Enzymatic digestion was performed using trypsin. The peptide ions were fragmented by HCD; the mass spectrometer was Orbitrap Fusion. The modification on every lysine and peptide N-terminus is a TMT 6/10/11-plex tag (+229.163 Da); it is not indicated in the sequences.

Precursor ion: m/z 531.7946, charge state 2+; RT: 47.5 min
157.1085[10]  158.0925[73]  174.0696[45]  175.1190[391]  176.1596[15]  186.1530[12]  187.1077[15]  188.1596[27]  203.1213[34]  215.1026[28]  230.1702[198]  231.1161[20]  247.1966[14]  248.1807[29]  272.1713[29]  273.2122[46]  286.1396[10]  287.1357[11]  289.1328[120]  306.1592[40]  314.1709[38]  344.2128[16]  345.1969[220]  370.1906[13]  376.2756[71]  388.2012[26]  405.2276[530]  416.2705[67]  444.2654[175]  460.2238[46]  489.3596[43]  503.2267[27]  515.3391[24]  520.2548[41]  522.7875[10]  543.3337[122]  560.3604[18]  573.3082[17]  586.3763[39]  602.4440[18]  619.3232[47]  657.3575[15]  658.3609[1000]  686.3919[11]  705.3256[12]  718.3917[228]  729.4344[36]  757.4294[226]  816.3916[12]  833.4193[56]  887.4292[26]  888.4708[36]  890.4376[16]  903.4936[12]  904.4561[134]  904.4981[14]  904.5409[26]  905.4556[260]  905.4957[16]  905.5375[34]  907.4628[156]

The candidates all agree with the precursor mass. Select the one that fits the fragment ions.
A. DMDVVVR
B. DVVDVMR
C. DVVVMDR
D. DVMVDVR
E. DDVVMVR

Which one? B, DVVDVMR. Match counts for b and y ions: 4 for A, 12 for B, 8 for C, 6 for D and 7 for E.

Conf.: secure
Explained peaks: 157.1085 -> y1-H2O+, 158.0925 -> y1-NH3+, 175.1190 -> y1+, 187.1077 -> int. VD-CO, 203.1213 -> int. VM-CO, 215.1026 -> int. VD, 230.1702 -> tag ion, 231.1161 -> int. VM, 289.1328 -> y2-NH3+, 306.1592 -> y2+, 314.1709 -> int. VVD, 345.1969 -> b1+, 388.2012 -> y3-NH3+, 405.2276 -> y3+, 416.2705 -> a2+, 444.2654 -> b2+, 503.2267 -> y4-NH3+, 515.3391 -> a3+, 520.2548 -> y4+, 522.7875 -> prec-H2O++, 543.3337 -> b3+, 619.3232 -> y5+, 658.3609 -> b4+, 718.3917 -> y6+, 729.4344 -> a5+, 757.4294 -> b5+, 888.4708 -> b6+